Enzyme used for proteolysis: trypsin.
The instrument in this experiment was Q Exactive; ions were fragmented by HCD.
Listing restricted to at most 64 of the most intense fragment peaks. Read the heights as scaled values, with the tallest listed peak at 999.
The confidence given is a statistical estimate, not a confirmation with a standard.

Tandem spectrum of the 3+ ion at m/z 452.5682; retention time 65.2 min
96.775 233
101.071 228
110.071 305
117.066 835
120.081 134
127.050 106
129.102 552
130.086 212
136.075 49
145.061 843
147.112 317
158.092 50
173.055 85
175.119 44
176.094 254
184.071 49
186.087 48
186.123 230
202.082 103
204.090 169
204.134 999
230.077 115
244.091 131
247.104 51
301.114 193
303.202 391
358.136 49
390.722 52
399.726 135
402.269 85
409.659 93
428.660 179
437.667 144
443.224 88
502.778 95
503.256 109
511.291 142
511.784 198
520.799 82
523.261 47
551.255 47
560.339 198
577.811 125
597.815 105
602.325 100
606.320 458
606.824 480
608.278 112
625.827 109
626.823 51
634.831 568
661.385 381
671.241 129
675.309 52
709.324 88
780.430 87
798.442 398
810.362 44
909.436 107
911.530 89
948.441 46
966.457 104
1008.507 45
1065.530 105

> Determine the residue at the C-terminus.
That is lysine (K).

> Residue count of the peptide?
Its length is 14 residues.

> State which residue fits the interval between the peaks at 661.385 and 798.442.
They sit 137.057 apart, and that matches histidine (H) (residue mass 137.059).

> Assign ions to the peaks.
147.11 (y(1) +K) | 204.13 (y(2) +G) | 303.20 (y(3) +V) | 402.27 (y(4) +V) | 560.34 (y(6) +GT) | 661.39 (y(7) +T) | 798.44 (y(8) +H) | 399.73 (y(8)++) | 911.53 (y(9) +L) | 577.81 (y(11)++ +DQ) | 606.32 (y(12)++ +G) | 634.83 (y(13)++ +G) | 145.06 (b(2) +SG) | 202.08 (b(3) +G) | 129.10 (y(1)-H2O) | 130.09 (y(1)-NH3) | 186.12 (y(2)-H2O) | 780.43 (y(8)-H2O) | 390.72 (y(8)-H2O++) | 511.29 (y(10)-H2O++) | 511.78 (y(10)-NH3++) | 625.83 (y(13)-H2O++) | 127.05 (b(2)-H2O) | 184.07 (b(3)-H2O) | 117.07 (a(2)) | 173.06 (int GD) | 230.08 (int GGD) | 244.09 (int DQ) | 301.11 (int GDQ) | 358.14 (int GGDQ) | 101.07 (immonium Q) | 110.07 (immonium H) | 606.82 (y(12)++ M+1)

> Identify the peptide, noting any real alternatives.
SGGDQLHTGTVVGK (very high, 99%)

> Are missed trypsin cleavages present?
No, none.

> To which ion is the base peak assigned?
Identity of m/z 204.134: y(2) - the last 2 residues (GK), charge 1+.

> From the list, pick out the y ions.
y1, y2, y3, y4, y6, y7, y8, y9, y11, y12 and y13.